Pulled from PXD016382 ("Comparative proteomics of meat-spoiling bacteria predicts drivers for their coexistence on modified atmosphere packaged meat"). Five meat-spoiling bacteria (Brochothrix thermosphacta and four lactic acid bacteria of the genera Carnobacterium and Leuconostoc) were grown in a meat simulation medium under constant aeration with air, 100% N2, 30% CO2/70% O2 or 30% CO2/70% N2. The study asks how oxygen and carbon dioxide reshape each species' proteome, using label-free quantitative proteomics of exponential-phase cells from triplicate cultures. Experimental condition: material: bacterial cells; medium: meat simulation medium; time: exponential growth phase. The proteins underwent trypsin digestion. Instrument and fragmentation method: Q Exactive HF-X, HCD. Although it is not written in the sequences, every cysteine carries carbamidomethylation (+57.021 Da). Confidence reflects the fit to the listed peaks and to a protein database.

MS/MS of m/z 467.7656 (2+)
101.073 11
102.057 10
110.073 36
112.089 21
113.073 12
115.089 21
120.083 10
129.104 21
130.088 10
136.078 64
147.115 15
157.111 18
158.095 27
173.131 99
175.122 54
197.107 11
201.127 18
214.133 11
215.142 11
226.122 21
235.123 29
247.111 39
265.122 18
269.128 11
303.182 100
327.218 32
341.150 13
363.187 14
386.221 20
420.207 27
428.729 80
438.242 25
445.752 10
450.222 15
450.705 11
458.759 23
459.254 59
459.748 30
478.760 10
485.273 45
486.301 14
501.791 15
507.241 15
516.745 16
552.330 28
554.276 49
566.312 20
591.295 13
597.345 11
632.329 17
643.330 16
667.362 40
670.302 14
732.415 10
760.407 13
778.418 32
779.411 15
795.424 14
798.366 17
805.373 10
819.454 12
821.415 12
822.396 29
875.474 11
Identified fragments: 136.078 is Imm-Y, 158.095 is y1-NH3+, 175.122 is y1+, 458.759 is parent-H2O++, 459.254 is parent-NH3++, 597.345 is b5+, 760.407 is b6+, 778.418 is y6+
Rank 1: RPELTYR - very likely, 90%
Modifications: none | Calculated monoisotopic mass: 933.5032 Da | Mass error: +14.4 ppm | Share of listed intensity explained: 18% | Bond coverage: 3 of 6 | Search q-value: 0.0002